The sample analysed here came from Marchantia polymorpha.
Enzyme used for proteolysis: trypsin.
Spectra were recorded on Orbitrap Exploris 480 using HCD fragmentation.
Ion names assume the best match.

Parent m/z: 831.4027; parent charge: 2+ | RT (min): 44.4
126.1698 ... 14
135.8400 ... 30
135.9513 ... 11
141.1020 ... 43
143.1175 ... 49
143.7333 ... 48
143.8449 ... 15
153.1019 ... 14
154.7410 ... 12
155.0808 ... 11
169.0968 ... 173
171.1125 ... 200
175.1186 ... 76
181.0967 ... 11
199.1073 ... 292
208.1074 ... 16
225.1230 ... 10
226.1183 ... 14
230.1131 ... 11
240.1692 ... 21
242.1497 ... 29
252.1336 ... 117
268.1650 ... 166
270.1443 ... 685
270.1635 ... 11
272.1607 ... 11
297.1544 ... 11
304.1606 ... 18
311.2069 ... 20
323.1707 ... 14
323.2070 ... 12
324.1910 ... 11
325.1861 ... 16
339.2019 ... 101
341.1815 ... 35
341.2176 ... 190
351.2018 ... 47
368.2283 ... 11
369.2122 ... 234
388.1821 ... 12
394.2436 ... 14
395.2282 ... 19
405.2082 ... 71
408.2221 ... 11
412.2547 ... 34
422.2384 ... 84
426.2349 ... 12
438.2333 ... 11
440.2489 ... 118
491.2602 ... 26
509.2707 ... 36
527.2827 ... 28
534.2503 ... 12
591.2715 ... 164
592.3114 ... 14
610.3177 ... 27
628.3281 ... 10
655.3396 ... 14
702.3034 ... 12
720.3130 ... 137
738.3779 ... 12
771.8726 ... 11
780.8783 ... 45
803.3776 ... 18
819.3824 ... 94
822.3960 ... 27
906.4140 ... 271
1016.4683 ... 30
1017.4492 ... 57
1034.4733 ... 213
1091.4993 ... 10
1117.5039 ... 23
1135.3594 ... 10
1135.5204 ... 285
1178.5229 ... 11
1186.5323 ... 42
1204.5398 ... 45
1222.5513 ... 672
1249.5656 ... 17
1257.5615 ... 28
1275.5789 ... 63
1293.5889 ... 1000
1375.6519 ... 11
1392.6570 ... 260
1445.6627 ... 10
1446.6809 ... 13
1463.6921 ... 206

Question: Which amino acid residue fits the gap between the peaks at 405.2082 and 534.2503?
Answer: They sit 129.0421 apart, and that matches glutamate (E) (residue mass 129.0426).

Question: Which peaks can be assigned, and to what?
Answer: [(175.1186, "y1"), (304.1606, "y2"), (405.2082, "y3"), (534.2503, "y4"), (591.2715, "y5"), (720.3130, "y6"), (819.3824, "y7"), (906.4140, "y8"), (1034.4733, "y9"), (1135.5204, "y10"), (1222.5513, "y11"), (1293.5889, "y12"), (1392.6570, "y13"), (1463.6921, "y14"), (780.8783, "y15²⁺"), (199.1073, "b2"), (270.1443, "b3"), (369.2122, "b4"), (440.2489, "b5"), (527.2827, "b6"), (628.3281, "b7"), (388.1821, "y3-NH3"), (702.3034, "y6-H2O"), (1016.4683, "y9-H2O"), (1017.4492, "y9-NH3"), (1117.5039, "y10-H2O"), (1204.5398, "y11-H2O"), (1275.5789, "y12-H2O"), (771.8726, "y15-H2O²⁺"), (181.0967, "b2-H2O"), (252.1336, "b3-H2O"), (351.2018, "b4-H2O"), (422.2384, "b5-H2O"), (509.2707, "b6-H2O"), (610.3177, "b7-H2O"), (738.3779, "b8-H2O"), (171.1125, "a2"), (242.1497, "a3"), (341.2176, "a4"), (412.2547, "a5"), (822.3960, "parent-H2O²⁺"), (141.1020, "internal PA-CO"), (169.0968, "internal PA"), (230.1131, "internal TQ"), (268.1650, "internal PAV"), (339.2019, "internal PAVA"), (426.2349, "internal PAVAS")]

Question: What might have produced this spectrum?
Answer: TPAVASTQSVEGETER (99%)

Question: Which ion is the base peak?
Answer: mz=1293.5889; ion=y12; description=the last 12 residues (ASTQSVEGETER), charge 1+

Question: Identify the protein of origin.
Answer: AAA+ ATPase domain-containing protein (AXG93_4003s1070, A0A176WBU5), residues 260 to 275 (not unique: other genes encoding it, 1).